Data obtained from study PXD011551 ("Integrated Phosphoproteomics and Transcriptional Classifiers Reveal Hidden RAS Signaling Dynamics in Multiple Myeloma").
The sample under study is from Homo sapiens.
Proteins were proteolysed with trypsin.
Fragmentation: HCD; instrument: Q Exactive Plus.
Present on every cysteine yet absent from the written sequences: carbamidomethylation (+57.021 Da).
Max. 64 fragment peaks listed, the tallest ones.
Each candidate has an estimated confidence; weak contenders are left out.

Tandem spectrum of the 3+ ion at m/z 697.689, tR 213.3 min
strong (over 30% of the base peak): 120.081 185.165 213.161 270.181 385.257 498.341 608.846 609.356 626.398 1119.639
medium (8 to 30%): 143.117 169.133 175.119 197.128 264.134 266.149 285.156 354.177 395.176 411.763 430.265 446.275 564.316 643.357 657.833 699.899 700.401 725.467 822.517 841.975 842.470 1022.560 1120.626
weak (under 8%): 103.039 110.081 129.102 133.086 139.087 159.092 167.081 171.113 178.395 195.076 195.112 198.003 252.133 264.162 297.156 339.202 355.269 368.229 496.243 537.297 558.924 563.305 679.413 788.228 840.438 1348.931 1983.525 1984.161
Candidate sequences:
- LVGLNLS[Phospho]PPMS[Phospho]PVQLPLR (firm)
Modifications: phosphorylation on S7 and phosphorylation on S11; Theoretical neutral mass: 2090.0401 Da; From protein: Spindle and centriole-associated protein 1 (SPICE1, Q8N0Z3); Location: 754-771; Neutral mass: 2090.045 Da; Stretches of unproven order: L1-V2, L4-S7, P8-S11, P16-L17
Assigned peaks:
- a2, 185.165
- y11-H3PO4^2, 608.846
- y5, 626.398
- y3, 385.257
- y4, 498.341
- b2, 213.161
- y10-H3PO4, 1119.639
- b3, 270.181
- y1, 175.119
- y7, 822.517
- int(GLN), 285.156
- y6, 725.467
- int(PV-CO), 169.133
- y11^2, 657.833
- y7^2, 411.763
- int(GL-CO), 143.117
- int(PV), 197.128
- y8-H3PO4^2, 446.275
- b7-H3PO4, 679.413
- y3-NH3, 368.229
- int(GL), 171.113
- int(QLP), 339.202
- int(PP), 195.112